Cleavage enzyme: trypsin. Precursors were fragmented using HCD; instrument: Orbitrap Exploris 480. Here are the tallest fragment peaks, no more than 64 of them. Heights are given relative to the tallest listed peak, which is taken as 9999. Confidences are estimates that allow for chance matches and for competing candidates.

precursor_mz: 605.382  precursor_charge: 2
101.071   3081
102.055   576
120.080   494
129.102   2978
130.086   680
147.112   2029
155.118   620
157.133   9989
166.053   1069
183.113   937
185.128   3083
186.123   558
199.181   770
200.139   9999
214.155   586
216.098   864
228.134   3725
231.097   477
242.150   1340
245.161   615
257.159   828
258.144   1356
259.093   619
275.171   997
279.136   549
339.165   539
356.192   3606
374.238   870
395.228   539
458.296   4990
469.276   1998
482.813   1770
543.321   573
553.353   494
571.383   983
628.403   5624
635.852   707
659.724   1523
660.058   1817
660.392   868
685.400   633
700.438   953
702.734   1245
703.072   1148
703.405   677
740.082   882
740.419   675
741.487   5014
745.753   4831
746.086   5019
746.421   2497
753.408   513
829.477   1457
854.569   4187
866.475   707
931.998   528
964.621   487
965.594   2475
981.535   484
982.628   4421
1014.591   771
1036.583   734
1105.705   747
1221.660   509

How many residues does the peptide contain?
11 residues long.

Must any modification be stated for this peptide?
The answer is no.

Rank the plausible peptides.
- NIQLIGLPTLK - almost certain

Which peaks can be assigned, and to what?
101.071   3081 [imm(Q)]
102.055   576 [?]
120.080   494 [?]
129.102   2978 [y1-H2O]
130.086   680 [y1-NH3]
147.112   2029 [y1]
155.118   620 [?]
157.133   9989 [?]
166.053   1069 [?]
183.113   937 [?]
185.128   3083 [?]
186.123   558 [?]
199.181   770 [?]
200.139   9999 [a2]
214.155   586 [int(IQ-CO)]
216.098   864 [?]
228.134   3725 [b2]
231.097   477 [?]
242.150   1340 [int(IQ)]
245.161   615 [?]
257.159   828 [?]
258.144   1356 [?]
259.093   619 [?]
275.171   997 [?]
279.136   549 [?]
339.165   539 [b3-NH3]
356.192   3606 [b3]
374.238   870 [?]
395.228   539 [?]
458.296   4990 [y4]
469.276   1998 [b4]
482.813   1770 [y9-H2O^2]
543.321   573 [?]
553.353   494 [?]
571.383   983 [y5]
628.403   5624 [y6]
635.852   707 [?]
659.724   1523 [?]
660.058   1817 [?]
660.392   868 [?]
685.400   633 [?]
700.438   953 [?]
702.734   1245 [?]
703.072   1148 [?]
703.405   677 [?]
740.082   882 [?]
740.419   675 [?]
741.487   5014 [y7]
745.753   4831 [?]
746.086   5019 [?]
746.421   2497 [?]
753.408   513 [?]
829.477   1457 [?]
854.569   4187 [y8]
866.475   707 [?]
931.998   528 [?]
964.621   487 [y9-H2O]
965.594   2475 [y9-NH3]
981.535   484 [?]
982.628   4421 [y9]
1014.591   771 [?]
1036.583   734 [?]
1105.705   747 [?]
1221.660   509 [?]
Likely interfering peptide: AIEEPLRQIVANAGKEGAVVVQK, 4+, precursor 605.60. Ions: b2 185.128, y2 275.171, y3 374.238, y7 700.438, y8 829.477, y10 1014.591